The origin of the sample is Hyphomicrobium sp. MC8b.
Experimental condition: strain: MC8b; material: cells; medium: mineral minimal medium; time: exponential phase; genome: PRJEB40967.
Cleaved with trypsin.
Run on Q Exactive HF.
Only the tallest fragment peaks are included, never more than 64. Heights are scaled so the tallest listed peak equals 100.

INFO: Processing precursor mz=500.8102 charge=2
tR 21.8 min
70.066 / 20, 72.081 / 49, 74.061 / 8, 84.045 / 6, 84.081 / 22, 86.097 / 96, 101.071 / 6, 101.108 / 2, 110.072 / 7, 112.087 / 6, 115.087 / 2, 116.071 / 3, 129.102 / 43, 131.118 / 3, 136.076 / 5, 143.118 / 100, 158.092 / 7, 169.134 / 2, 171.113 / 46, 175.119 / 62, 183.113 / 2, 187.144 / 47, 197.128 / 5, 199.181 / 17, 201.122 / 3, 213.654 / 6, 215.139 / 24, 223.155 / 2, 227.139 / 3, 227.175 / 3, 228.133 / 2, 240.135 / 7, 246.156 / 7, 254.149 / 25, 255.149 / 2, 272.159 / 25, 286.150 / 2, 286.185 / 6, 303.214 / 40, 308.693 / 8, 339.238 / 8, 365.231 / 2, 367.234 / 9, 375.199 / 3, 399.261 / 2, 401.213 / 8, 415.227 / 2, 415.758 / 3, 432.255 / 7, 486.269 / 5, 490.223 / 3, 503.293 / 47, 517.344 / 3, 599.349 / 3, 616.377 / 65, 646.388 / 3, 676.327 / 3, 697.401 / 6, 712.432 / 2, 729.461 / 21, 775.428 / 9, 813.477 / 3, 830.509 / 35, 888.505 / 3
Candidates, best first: {"AVTLIAEKR": "weak, 50%", "AVTLLAEKR": "weak, 50%"}
I/L variants: identical fragment masses.
Ion assignments, assuming the first: y1 = 175.12 | y2 = 303.21 | y3 = 432.26 | y4 = 503.29 | y5 = 616.38 | y5++ = 308.69 | y6 = 729.46 | y6++ = 365.23 | y7 = 830.51 | y7++ = 415.76 | b2 = 171.11 | b3 = 272.16 | y1-NH3 = 158.09 | y2-NH3 = 286.19 | y3-NH3 = 415.23 | y4-NH3 = 486.27 | y5-NH3 = 599.35 | y6-NH3 = 712.43 | y7-NH3 = 813.48 | b3-H2O = 254.15 | b4-H2O = 367.23 | a2 = 143.12 | internal VT-H2O = 183.11 | internal TL-CO = 187.14 | internal TL-H2O = 197.13 | internal LI-CO = 199.18 | internal VT = 201.12 | internal TL = 215.14 | internal LI = 227.18 | internal TLIA = 399.26 | Imm-V = 72.08 | Imm-T = 74.06 | Imm-E-H2O = 84.05 | Imm-K-NH3 = 84.08 | Imm-L/I = 86.10 | Imm-K = 101.11 | Imm-R-NH3 = 112.09